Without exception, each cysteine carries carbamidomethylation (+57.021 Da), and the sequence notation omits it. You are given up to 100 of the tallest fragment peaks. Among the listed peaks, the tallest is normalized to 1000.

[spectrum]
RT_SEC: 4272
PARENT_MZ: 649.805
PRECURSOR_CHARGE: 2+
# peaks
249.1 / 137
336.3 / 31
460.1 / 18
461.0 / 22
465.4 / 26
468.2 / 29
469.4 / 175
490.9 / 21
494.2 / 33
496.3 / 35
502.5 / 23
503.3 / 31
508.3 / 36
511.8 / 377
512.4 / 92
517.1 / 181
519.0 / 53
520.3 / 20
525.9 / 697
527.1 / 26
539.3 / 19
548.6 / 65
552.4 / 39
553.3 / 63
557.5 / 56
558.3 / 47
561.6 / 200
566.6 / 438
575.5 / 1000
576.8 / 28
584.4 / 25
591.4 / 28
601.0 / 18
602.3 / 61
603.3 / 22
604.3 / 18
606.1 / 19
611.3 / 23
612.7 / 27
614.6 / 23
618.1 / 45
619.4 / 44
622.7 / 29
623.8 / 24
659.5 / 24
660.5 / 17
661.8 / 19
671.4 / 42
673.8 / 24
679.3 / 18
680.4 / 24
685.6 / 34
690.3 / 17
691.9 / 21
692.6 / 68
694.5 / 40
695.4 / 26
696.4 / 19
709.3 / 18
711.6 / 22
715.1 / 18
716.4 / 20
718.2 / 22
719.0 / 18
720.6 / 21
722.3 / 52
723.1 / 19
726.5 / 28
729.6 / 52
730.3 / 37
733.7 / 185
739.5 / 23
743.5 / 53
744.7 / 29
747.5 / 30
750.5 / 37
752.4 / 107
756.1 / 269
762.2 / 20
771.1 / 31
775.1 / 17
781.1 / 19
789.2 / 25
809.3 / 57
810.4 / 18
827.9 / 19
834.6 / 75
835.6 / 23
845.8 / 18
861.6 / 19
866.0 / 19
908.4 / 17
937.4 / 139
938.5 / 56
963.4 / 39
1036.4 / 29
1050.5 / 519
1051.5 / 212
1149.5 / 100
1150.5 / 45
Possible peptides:
1. DGYETSRQIVM: 98%
Modified residues: none | Formula: C54H87N15O20S | Monoisotopic mass: 1297.5973 Da | Bonds covered: 7 of 10 | Species: Schizosaccharomyces pombe | Residues whose order the peaks leave open: D1-Y3, S6-R7
Assignments: 249.1 [y2+] | 733.7 [y6+] | 834.6 [y7+] | 336.3 [b3+] | 809.3 [b7+] | 937.4 [b8+] | 469.4 [b8++] | 1050.5 [b9+] | 525.9 [b9++] | 1149.5 [b10+] | 575.5 [b10++] | 566.6 [b10-H2O++ or b5+] | 810.4 [b7+ M+1] | 835.6 [y7+ M+1] | 938.5 [b8+ M+1] | 1051.5 [b9+ M+1] | 1150.5 [b10+ M+1]

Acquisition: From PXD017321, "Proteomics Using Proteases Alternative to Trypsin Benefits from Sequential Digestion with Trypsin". The biological source of the sample is Schizosaccharomyces pombe OY26. Experimental condition: strain: oy26; material: whole cell lysate; extract: in-gel digest with AspN. Protease used: Asp-N. MS2 spectra: CID, acquired on LTQ Orbitrap Elite. Expect fragment mass errors of up to 0.5 m/z.